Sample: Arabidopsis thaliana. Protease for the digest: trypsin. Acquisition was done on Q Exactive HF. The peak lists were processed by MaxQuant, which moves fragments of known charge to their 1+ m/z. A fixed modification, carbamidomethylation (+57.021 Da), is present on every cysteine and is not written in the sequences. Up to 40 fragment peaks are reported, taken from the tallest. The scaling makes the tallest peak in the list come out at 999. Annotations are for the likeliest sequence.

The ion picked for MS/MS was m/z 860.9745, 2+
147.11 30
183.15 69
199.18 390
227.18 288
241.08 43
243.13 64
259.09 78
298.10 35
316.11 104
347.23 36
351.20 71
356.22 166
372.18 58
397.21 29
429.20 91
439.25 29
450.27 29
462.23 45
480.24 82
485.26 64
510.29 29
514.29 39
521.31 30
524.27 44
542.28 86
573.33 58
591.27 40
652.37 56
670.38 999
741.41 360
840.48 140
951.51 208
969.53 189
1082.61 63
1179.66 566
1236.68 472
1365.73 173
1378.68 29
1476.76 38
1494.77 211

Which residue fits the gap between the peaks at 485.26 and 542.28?
The residue mass of glycine (G) is 57.02, which matches the gap of 57.02.

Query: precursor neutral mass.
Using (m/z − 1.00728) × 2, the mass is 1719.934 Da.

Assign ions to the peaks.
y1 (147.11), y3 (347.23), y6 (670.38), y7 (741.41), y8 (840.48), y9 (969.53), y10 (1082.61), y11 (1179.66), y12 (1236.68), y13 (1365.73), y14 (1494.77), b2 (227.18), b3 (356.22), b4 (485.26), b5 (542.28), y6-H2O (652.37), y9-H2O (951.51), y14-H2O (1476.76), b5-H2O (524.27), a2 (199.18), a5 (514.29), int EE-H2O (241.08), int IE (243.13), int EE (259.09), int EEG-H2O (298.10), int EEG (316.11), int IEE (372.18), int EGPI (397.21), int IEEG (429.20), int PIT(+27.99)V (439.25), int PIT(+27.99)VA (510.29)

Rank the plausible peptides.
IIEEGPIT(+27.99)VAPPETVK
Conf.: 90%

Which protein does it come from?
Acetyl-CoA carboxylase 1 (ACC1, Q38970), residues 301 to 316; the same sequence is also encoded elsewhere (other genes: 3).

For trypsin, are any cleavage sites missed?
Zero missed sites.

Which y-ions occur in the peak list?
y1, y3, y6, y7, y8, y9, y10, y11, y12, y13 and y14.

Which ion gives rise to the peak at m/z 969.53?
The ion at m/z 969.53 is y9, corresponding to the last 9 residues (TVAPPETVK), charge 1+.